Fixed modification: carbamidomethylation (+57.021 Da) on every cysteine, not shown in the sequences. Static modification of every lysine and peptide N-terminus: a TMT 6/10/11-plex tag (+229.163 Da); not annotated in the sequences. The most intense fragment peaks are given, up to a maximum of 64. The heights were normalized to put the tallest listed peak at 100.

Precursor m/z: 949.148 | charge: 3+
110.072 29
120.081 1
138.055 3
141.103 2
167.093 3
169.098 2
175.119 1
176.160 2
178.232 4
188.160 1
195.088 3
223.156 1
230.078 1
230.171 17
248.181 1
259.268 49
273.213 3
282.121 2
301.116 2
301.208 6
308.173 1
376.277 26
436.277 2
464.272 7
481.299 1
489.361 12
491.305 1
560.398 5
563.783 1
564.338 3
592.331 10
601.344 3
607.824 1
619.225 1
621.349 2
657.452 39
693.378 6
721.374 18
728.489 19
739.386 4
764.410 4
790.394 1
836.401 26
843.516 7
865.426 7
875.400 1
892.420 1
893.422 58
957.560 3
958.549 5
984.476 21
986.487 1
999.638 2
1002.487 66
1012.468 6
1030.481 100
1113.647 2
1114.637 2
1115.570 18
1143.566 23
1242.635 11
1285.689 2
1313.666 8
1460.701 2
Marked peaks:
ion	m/z
immonium H	110.072
int. GDG	230.078
tag ion	230.171
a1+	273.213
int. ENG	301.116
b1+	301.208
int. GHI	308.173
y1+	376.277
a2+	436.277
b2+	464.272
y2+	489.361
y3+	560.398
a3+	564.338
b3+	592.331
y4+	657.452
a4+	693.378
b4+	721.374
y5+	728.489
y6+	843.516
y7+	957.560
b7-NH3+	1012.468
y9+	1113.647
y11+	1285.689
Suggested sequence: AYQENGHIVAM[Oxidation]TGDGVNDAPAIK [90%]
Modified residues: oxidation on M11
Calculated monoisotopic mass: 2844.4482 Da
Bonds covered: 13 of 22
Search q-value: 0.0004
Protein's organism: Bacillus subtilis
Order not shown by the fragments: N5-T12, G13-D14, G15-V16

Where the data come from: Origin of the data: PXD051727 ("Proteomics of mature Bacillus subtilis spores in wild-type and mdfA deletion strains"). The material is from Bacillus subtilis PY79. The sample was digested using trypsin. The spectra were recorded on Orbitrap Fusion.